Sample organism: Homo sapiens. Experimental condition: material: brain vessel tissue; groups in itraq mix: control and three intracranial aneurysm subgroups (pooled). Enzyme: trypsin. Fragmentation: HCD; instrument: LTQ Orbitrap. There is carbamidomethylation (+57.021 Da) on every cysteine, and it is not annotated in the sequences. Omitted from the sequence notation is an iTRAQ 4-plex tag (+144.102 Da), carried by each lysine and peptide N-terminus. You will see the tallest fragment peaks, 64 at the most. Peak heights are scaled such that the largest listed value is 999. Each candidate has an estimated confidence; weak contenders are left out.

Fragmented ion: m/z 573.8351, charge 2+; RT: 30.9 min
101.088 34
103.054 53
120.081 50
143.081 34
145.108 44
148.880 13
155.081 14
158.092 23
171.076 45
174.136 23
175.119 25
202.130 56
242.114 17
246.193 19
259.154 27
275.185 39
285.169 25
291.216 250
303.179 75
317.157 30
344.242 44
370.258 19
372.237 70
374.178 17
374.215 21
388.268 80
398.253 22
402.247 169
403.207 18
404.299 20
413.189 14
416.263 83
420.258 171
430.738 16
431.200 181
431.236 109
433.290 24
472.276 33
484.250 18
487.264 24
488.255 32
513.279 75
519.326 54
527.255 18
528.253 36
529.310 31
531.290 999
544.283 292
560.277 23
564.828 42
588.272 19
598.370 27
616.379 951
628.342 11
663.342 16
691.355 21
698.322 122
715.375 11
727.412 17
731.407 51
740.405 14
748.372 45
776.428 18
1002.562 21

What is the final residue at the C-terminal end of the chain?
Lysine (K).

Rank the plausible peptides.
GTLDPVEK
Posterior probability: 99%

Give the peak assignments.
291.216 y1, 420.258 y2, 519.326 y3, 616.379 y4, 731.407 y5, 202.130 b1, 303.179 b2, 416.263 b3, 531.290 b4, 628.342 b5, 727.412 b6, 402.247 y2-H2O, 598.370 y4-H2O, 285.169 b2-H2O, 398.253 b3-H2O, 513.279 b4-H2O, 174.136 a1, 275.185 a2, 388.268 a3, 564.828 parent-H2O^2, 145.108 intact tag

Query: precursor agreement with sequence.
Referenced to the computed m/z of 573.8341, the error is +1.8 ppm.